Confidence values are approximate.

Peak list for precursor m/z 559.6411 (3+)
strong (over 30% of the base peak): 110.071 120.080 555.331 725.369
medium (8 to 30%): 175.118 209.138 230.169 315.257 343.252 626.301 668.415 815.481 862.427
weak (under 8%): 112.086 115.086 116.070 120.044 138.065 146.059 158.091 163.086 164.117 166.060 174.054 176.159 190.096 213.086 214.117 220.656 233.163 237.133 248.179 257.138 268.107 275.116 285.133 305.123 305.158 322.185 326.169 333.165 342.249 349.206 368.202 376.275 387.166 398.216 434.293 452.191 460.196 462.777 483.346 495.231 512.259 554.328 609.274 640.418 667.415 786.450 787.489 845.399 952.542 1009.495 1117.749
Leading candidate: [TMT6plex]-LPDIFHVNW[Trp->Kynurenin]FR, 0.90
Calculated monoisotopic mass: 1675.9038 Da
Error: -1.4 ppm
Intensity explained: 90%
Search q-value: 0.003
Species: Nematostella vectensis
Order taken from the database: P2-D3
Interpreted peaks: H immonium = 110.07 | b3 = 555.33 | F immonium = 120.08 | y5 = 725.37 | y6 = 862.43 | y4 = 626.30 | b5 = 815.48 | b4 = 668.42 | b1 = 343.25 | y1 = 175.12 | cleaved tag = 230.17 | a1 = 315.26 | HV-CO internal = 209.14 | HV internal = 237.13 | y7 = 1009.50 | y3-NH3 = 495.23 | a5 = 787.49 | FH internal = 285.13 | PD internal = 213.09 | b6 = 952.54 | y4-NH3 = 609.27 | y1-NH3 = 158.09 | PDI internal = 326.17 | y2 = 322.19 | NW[Trp->Kynurenin] internal = 305.12 | y2-NH3 = 305.16 | FH-CO internal = 257.14 | y6-NH3 = 845.40 | a4 = 640.42 | VN internal = 214.12 | y3 = 512.26 | R-NH3 immonium = 112.09 | IFH internal = 398.22 | NW[Trp->Kynurenin]F internal = 452.19

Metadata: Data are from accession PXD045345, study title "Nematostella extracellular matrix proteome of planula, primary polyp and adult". Source organism: Nematostella vectensis. Recorded for this sample: material: decellularized mesoglea (extracellular matrix). The protease used was trypsin. Analysis was carried out on Q Exactive.